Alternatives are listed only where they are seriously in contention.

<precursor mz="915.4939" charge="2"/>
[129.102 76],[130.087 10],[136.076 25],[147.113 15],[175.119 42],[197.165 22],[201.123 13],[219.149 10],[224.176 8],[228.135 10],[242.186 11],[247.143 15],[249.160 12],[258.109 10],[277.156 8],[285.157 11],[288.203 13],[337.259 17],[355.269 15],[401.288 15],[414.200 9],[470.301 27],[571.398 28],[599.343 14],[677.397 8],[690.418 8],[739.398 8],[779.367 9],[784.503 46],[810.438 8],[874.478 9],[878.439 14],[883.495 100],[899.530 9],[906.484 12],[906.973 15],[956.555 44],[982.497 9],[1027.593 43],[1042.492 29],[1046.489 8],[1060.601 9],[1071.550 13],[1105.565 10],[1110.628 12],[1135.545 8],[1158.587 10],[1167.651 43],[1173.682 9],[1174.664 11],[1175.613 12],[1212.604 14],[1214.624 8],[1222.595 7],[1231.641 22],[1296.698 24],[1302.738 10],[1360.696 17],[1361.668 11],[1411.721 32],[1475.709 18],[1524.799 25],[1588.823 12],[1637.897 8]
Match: KLLDEGM[Oxidation]AGDNVGLLLR, very strong, 99%
PTMs: oxidation on M7
Chemical formula: C78H136N22O26S
Share of listed intensity explained: 61%
Bond coverage: 12 of 16
Fragment assignments:
- y1, 175.119
- b2-H2O, 224.176
- b2, 242.186
- y2, 288.203
- b3-H2O, 337.259
- b3, 355.269
- y3, 401.288
- b4, 470.301
- y5, 571.398
- b5, 599.343
- b7-CH4SO, 739.398
- y7, 784.503
- b8-CH4SO, 810.438
- precursor-CH4SO++, 883.495
- y8, 899.530
- precursor-H2O++, 906.484
- precursor-NH3++, 906.973
- y9, 956.555
- y10, 1027.593
- b10, 1046.489
- y11-CH4SO, 1110.628
- y12-CH4SO, 1167.651
- y12-NH3, 1214.624
- y12, 1231.641
- y13-CH4SO, 1296.698
- y13, 1360.696
- y14-CH4SO, 1411.721
- y14, 1475.709
- b15-H2O, 1524.799
- y15, 1588.823
- y16-CH4SO, 1637.897

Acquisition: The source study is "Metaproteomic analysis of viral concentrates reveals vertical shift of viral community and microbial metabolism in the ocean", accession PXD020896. Sample conditions: organism: marine metagenome; material: seawater viral concentrate; extract: exoproteins 10 kDa to 0.2 µm, TCA/acetone precipitated. Digestion enzyme: trypsin. Acquisition: HCD on Q Exactive.